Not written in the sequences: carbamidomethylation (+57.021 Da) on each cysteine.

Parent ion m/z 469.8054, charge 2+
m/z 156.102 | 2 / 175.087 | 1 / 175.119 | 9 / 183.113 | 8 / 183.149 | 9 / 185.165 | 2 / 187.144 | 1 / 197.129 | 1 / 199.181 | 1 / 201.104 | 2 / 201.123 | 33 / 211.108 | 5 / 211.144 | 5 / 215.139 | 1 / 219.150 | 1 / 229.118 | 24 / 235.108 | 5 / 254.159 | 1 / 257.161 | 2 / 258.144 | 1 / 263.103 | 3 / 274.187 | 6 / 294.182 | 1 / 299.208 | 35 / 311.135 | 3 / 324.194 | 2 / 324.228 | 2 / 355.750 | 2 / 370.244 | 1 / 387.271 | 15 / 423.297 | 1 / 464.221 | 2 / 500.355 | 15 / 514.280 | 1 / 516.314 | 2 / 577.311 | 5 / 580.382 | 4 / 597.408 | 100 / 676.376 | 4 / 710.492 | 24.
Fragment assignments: y1 +R 175.119; y2 +V 274.187; y3 +L 387.271; y4 +L 500.355; y5 +P 597.408; y5++ 299.208; y6 +L 710.492; y6++ 355.750; b2 +EV 229.118; y2-NH3 257.161; y3-NH3 370.244; y5-NH3 580.382; b2-H2O 211.108; b3-H2O 324.194; a2 201.123; internal-LP-CO 183.149; internal-LP 211.144; internal-LPL 324.228; internal-VLPL 423.297
Peptide call: EVLPLLVR
Match probability: 99%
Calculated mass: 937.5961 Da; Share of listed intensity explained: 86%; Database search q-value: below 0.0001; From protein: Ribonucleoside-diphosphate reductase subunit alpha (nrdA, O66503); Protein positions: 539-546; Protein's organism: Aquifex aeolicus; Observed mass: 937.596 Da; Order not fixed by the main ion series: E1-V2

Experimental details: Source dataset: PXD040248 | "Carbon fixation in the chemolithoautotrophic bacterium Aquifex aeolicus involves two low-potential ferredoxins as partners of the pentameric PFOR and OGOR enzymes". Organism of origin: Aquifex aeolicus. Conditions of this sample: strain: VF5; material: cells; medium: SME mineral medium with thiosulfate under H2/CO2; time: late exponential phase; extract: total protein extract (5% SDS), S-Trap digestion. Digestion protease: trypsin. Tandem mass spectra were obtained on Q Exactive by means of HCD fragmentation.